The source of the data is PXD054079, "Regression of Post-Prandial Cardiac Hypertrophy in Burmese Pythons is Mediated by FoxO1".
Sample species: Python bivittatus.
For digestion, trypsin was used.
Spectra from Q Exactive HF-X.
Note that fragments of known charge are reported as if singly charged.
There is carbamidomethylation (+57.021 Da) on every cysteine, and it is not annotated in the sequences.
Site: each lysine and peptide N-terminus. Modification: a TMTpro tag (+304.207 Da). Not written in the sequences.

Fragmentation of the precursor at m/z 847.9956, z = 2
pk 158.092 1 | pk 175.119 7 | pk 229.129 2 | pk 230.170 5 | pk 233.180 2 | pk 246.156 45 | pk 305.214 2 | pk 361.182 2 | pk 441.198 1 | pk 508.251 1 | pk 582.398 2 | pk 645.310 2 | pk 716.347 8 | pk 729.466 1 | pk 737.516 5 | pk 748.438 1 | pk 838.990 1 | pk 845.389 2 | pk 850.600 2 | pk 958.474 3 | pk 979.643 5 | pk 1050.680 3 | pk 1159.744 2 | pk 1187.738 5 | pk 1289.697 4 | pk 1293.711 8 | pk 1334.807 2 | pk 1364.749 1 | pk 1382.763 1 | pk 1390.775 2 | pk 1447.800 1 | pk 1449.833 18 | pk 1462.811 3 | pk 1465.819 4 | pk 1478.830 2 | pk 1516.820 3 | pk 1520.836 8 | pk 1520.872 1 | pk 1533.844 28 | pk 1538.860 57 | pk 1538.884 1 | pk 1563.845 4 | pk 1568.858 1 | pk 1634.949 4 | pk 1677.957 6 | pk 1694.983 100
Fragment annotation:
y1: 175.119
y2: 246.156
y3: 361.182
y4: 508.251
y5: 645.310
y6: 716.347
y7: 845.389
y8: 958.474
b1: 737.516
b2: 850.600
b3: 979.643
b4: 1050.680
b5: 1187.738
b6: 1334.807
b7: 1449.833
b8: 1520.872
y1-17: 158.092
y2-17: 229.129
a5: 1159.744
precursor-18^2: 838.990
precursor: 1694.983
tag ion: 305.214
Putative peptide: KIEAHFDAR, probability 99%
Chemical formula: C64[13C]14H125N17[15N]4O20 | Calculated monoisotopic mass: 1693.9761 Da | Error: +0.3 ppm | Backbone bonds with an ion: 8 of 8 | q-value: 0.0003 | From protein: Titin (TTN, A0A9F5I8Y1) | Residues: 226-234 | Taxon: Python bivittatus | Precursor neutral mass: 1693.977 Da | Residues whose order the peaks leave open: none